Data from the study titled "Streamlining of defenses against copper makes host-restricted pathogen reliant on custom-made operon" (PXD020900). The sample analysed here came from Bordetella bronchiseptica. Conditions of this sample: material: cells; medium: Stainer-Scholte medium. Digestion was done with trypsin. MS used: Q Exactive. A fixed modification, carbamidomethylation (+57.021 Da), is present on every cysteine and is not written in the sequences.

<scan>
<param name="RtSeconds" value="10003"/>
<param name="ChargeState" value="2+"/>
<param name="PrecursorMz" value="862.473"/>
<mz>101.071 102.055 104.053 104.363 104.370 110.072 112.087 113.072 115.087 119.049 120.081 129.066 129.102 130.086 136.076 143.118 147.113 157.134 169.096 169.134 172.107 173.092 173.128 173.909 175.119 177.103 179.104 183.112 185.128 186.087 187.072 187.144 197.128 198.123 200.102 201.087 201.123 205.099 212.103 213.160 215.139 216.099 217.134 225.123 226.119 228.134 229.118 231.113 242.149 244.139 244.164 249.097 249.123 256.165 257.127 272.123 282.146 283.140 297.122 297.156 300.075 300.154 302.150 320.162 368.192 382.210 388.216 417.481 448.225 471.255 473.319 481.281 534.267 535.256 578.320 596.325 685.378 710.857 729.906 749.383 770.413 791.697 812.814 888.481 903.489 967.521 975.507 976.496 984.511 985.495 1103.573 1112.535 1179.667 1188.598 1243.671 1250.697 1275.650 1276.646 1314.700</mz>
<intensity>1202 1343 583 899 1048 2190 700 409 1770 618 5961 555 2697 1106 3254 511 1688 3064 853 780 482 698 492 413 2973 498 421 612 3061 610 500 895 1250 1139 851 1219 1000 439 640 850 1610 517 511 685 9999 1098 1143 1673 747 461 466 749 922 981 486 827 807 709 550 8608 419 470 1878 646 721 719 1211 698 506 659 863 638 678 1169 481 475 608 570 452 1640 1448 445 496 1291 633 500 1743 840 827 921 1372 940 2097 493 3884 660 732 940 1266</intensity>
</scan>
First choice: ALPQAPANVITIM[+15.9949]GPSK (confidence 99%)
Modifications: oxidation on M13; Monoisotopic mass: 1722.9338 Da; Share of listed intensity explained: 23%; Backbone bonds with an ion: 8 of 16; Protein match: Aminotransferase, class I/II (L490_4567, A0ABR4RNF7); Position in protein: 237-253; Protein's organism: Bordetella bronchiseptica
Identified fragments:
ion	m/z
y1 +K	147.113
y4 +GPS	388.216
y5 +M[+15.9949]	535.256
y7 +TI	749.383
y12	1243.671
y13 +A	1314.700
y15++ +PQ	770.413
b2 +AL	185.128
b5 +PQA	481.281
b6 +P	578.320
y1-H2O	129.102
y1-NH3	130.086
y5-CH4SO	471.255
y12-CH4SO	1179.667
a2	157.134
imm(Q)	101.071
imm(M)	104.053
Probably co-isolated: ELGFSADVSIDDGLRK (2+, m/z 861.44): b3 300.154, y4 473.319, y8 903.489, y12 1275.650